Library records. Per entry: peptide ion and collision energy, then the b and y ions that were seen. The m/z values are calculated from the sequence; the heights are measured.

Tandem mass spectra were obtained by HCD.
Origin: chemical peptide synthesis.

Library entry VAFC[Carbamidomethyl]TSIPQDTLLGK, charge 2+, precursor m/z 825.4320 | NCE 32
147.1128 20 y1
171.1128 141 b2
204.1343 119 y2
317.2183 84 y3
318.1812 89 b3
430.3024 59 y4
436.2478 43 y8²⁺
492.7899 4 y9²⁺
531.3501 95 y5
579.2595 9 b5
646.3770 60 y6
666.2916 10 b6
666.8450 4 y12²⁺
740.3792 1 y13²⁺
774.4356 22 y7
779.3756 9 b7
871.4883 999 y8
984.5724 81 y9
1071.6045 117 y10
1172.6521 126 y11
1332.6827 53 y12
1479.7512 13 y13
1550.7883 1 y14

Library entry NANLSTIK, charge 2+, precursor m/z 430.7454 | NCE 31
147.1128 549 y1
186.0873 560 b2
260.1969 256 y2
300.1302 89 b3
361.2445 383 y3
448.2766 756 y4
561.3607 486 y5
675.4036 999 y6

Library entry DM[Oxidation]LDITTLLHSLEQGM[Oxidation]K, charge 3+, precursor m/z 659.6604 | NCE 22
147.1128 3 y1
263.0696 404 b2
351.1697 4 y3
376.1537 106 b3
473.2266 25 y8²⁺
479.2282 14 y4
491.1806 93 b4
529.7686 16 y9²⁺
585.2972 13 b10²⁺
586.3106 15 y10²⁺
604.2647 44 b5
608.2708 19 y5
636.8345 73 y11²⁺
687.3583 289 y12²⁺
705.3124 17 b6
743.9003 236 y13²⁺
749.8765 4 b13²⁺
801.4138 625 y14²⁺
808.3869 27 y7
857.9558 999 y15²⁺
919.4441 5 b8
945.4459 15 y8

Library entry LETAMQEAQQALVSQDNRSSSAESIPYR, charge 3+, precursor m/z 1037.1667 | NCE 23
175.1190 23 y1
243.1339 340 b2
344.1816 200 b3
415.2187 196 b4
435.2350 143 y3
546.2592 147 b5
548.3191 14 y4
626.8177 16 y11²⁺
635.3511 58 y5
674.3178 126 b6
683.8391 112 y12²⁺
741.3526 103 y13²⁺
764.3937 13 y6
803.3604 130 b7
805.3819 107 y14²⁺
835.4308 15 y7
848.8979 999 y15²⁺
874.3975 78 b8
898.4321 399 y16²⁺
922.4629 29 y8
954.9741 312 y17²⁺
990.4927 501 y18²⁺
1002.4561 75 b9
1054.5220 467 y19²⁺
1096.5270 23 y10
1118.5513 488 y20²⁺
1130.5146 70 b10
1138.0345 10 b21²⁺
1154.0698 863 y21²⁺
1173.5531 13 b22²⁺
1201.5518 80 b11
1218.5911 904 y22²⁺
1282.6204 862 y23²⁺
1314.6359 62 b12
1338.1324 11 b25²⁺
1348.1406 544 y24²⁺
1366.6710 30 y12
1383.6592 188 y25²⁺
1413.7042 65 b13
1434.1831 242 y26²⁺
1498.7043 15 y27²⁺
1500.7363 10 b14

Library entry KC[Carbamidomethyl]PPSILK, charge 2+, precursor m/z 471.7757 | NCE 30
147.1128 469 y1
260.1969 170 y2
289.1329 200 b2
327.7129 24 y6²⁺
373.2809 12 y3
398.7229 13 b7²⁺
407.7282 37 y7²⁺
460.3130 24 y4
557.3657 108 y5
570.2704 45 b5
654.4185 999 y6
683.3545 136 b6
814.4492 211 y7

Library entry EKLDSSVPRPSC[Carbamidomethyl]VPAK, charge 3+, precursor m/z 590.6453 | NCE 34
147.1128 393 y1
218.1499 75 y2
258.1448 60 b2
315.2027 574 y3
371.2289 118 b3
506.2738 203 y9²⁺
506.7747 68 b9²⁺
599.3240 196 y11²⁺
642.8401 344 y12²⁺
700.3536 803 y13²⁺
756.8956 999 y14²⁺
758.3865 155 y7
1011.5404 134 y9

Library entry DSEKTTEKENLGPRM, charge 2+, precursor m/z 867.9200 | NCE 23
332.1089 37 b3
403.2122 71 y3
460.2337 199 y4
561.2515 116 b5
573.3177 61 y5
638.3217 49 y11²⁺
662.2991 69 b6
687.3607 127 y6
702.3692 461 y12²⁺
766.8905 135 y13²⁺
791.3417 173 b7
793.3945 171 b14²⁺
810.4065 999 y14²⁺
816.4033 197 y7
919.4367 113 b8
944.4982 289 y8
1048.4794 58 b9
1073.5408 92 y9
1174.5885 152 y10
1275.6361 264 y11

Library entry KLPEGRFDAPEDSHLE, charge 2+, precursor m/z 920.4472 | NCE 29
148.0604 15 y1
242.1863 65 b2
261.1445 51 y2
398.2034 190 y3
468.2816 28 b4
485.2354 262 y4
600.2624 64 y5
678.3331 33 b12²⁺
681.4042 39 b6
686.8101 44 y12²⁺
721.8492 49 b13²⁺
729.3050 11 y6
790.3786 528 b14²⁺
799.8577 999 y14²⁺
826.3577 170 y7
828.4727 19 b7
846.9207 506 b15²⁺
856.3997 185 y15²⁺
897.3948 193 y8
943.4996 306 b8
1012.4218 16 y9
1014.5367 120 b9
1159.4902 15 y10
1240.6321 41 b11
1355.6591 190 b12
1372.6128 33 y12
1442.6910 44 b13
1598.7081 24 y14

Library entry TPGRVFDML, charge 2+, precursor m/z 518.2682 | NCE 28
132.1019 643 y1
199.1077 87 b2
263.1424 212 y2
387.2007 481 b7²⁺
452.7209 61 b8²⁺
467.7444 741 y8²⁺
658.3671 118 b6
773.3940 999 b7
837.4287 319 y7
904.4346 573 b8
934.4815 201 y8

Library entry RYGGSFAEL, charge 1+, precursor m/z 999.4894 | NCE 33
320.1717 222 b2
377.1932 91 b3
434.2146 118 b4
521.2466 178 b5
623.3035 494 y6
668.3151 215 b6
739.3522 230 b7
843.3883 114 y8
868.3948 999 b8

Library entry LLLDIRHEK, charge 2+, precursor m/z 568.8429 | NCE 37
147.1128 193 y1
227.1754 507 b2
276.1554 48 y2
340.2595 23 b3
341.7034 139 y5²⁺
413.2143 130 y3
455.2864 48 b4
455.7589 194 y7²⁺
512.3009 222 y8²⁺
682.3995 999 y5
724.4716 66 b6
797.4265 478 y6
861.5305 31 b7
910.5105 666 y7
1023.5945 161 y8